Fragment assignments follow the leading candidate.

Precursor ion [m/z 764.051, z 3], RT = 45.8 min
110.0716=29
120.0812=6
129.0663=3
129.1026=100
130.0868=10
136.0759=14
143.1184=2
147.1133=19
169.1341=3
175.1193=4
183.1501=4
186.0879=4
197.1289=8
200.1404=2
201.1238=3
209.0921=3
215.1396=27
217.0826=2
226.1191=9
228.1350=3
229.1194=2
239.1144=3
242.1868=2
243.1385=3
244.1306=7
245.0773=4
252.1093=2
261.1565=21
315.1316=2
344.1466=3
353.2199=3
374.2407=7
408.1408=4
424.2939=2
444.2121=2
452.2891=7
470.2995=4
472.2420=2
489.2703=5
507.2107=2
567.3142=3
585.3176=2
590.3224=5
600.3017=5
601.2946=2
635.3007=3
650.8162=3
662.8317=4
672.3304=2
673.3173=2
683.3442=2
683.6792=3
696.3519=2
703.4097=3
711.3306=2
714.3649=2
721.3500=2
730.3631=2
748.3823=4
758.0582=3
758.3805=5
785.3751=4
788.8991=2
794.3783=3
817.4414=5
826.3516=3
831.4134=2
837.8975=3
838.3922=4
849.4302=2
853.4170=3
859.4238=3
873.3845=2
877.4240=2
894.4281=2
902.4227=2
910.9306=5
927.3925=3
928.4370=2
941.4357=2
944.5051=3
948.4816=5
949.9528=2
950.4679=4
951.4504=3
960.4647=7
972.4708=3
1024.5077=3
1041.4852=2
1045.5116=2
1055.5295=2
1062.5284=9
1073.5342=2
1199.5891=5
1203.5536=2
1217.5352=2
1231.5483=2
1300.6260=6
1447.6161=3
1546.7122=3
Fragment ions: 147.1133: y1 +K, 261.1565: y2 +N, 374.2407: y3 +I, 489.2703: y4 +D, 590.3224: y5 +T, 703.4097: y6 +L, 817.4414: y7 +N, 948.4816: y8 +M, 1062.5284: y9 +N, 1199.5891: y10 +H, 600.3017: y10++, 1300.6260: y11 +T, 650.8162: y11++, 788.8991: y13++ +YI, 853.4170: y14++ +E, 910.9306: y15++ +D, 960.4647: y16++ +V, 1024.5077: y17++ +K, 683.3442: y17+++, 243.1385: b2 +EI, 470.2995: b4 +KV, 585.3176: b5 +D, 714.3649: b6 +E, 877.4240: b7 +Y, 794.3783: b13++, 129.1026: y1-H2O, 130.0868: y1-NH3, 244.1306: y2-NH3, 472.2420: y4-NH3, 1045.5116: y9-NH3, 902.4227: y15-NH3++, 951.4504: y16-H2O++, 353.2199: b3-H2O, 452.2891: b4-H2O, 567.3142: b5-H2O, 696.3519: b6-H2O, 859.4238: b7-H2O, 1073.5342: b9-H2O, 662.8317: b11-H2O++, 785.3751: b13-H2O++, 949.9528: b16-H2O++, 215.1396: a2, 758.0582: parent-H2O+++, 758.3805: parent-NH3+++, 200.1404: internal NL-CO, 201.1238: internal DI-CO, 217.0826: internal TD, 228.1350: internal NL, 229.1194: internal DI, 239.1144: internal TH, 242.1868: internal IK, 245.0773: internal DE, 252.1093: internal HN, 344.1466: internal VDE, 408.1408: internal DEY, 444.2121: internal NLTD, 507.2107: internal VDEY, 110.0716: immonium H, 136.0759: immonium Y, 683.6792: y17+++ isotope
Sequence: EIKVDEYITHNMNLTDINK (99%)
Elemental formula: C99H160N26O34S | Calculated monoisotopic mass: 2289.1311 Da | Matched intensity: 77% | Cleavages seen: 17 of 18 | Observed mass: 2289.131 Da | Order not fixed by the main ion series: E1-I2

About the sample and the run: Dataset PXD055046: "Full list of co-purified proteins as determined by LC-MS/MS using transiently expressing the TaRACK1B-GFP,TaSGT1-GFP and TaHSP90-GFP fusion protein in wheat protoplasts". Sample from Triticum aestivum. Recorded for this sample: material: protoplasts; genotype: transient expression of TaSGT1-GFP; treatment: bait TaSGT1-GFP; time: 16 h after transfection; extract: immunoprecipitation eluate. The protease used was trypsin. Dissociation method: HCD.